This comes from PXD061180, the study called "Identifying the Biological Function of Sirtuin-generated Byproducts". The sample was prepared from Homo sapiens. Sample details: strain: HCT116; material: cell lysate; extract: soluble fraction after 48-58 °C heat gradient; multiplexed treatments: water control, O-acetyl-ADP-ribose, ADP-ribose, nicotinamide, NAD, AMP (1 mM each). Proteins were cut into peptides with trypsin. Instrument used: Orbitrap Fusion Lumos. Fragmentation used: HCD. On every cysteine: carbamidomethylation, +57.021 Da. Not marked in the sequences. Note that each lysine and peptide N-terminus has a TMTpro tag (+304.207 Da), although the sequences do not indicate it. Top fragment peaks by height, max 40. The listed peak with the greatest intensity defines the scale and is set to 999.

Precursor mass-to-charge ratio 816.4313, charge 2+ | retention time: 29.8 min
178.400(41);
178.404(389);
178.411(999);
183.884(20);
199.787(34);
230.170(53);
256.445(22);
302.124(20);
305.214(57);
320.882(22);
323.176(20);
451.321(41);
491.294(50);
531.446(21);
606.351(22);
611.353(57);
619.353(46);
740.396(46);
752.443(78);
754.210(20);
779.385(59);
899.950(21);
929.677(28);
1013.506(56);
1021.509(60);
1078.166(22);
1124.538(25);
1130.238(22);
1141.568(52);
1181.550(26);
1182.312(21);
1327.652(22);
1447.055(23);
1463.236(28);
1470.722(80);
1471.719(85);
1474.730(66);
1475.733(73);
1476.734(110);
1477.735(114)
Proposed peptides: {"WQCIECK": "99%"}
Modifications: only the fixed ones; Molecular formula: C59[13C]14H116N14[15N]4O19S2; Monoisotopic mass: 1630.8457 Da; Explained intensity: 19%; Cleavages seen: 6 of 6; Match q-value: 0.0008; Measured neutral mass: 1630.848 Da; Order taken from the database: none
Fragment matches: 1021.509: b5; 779.385: b3; 305.214: intact tag; 611.353: y2; 1013.506: y5; 1141.568: y6; 491.294: b1; 740.396: y3; 619.353: b2; 451.321: y1; 1181.550: b6; 1124.538: y6-NH3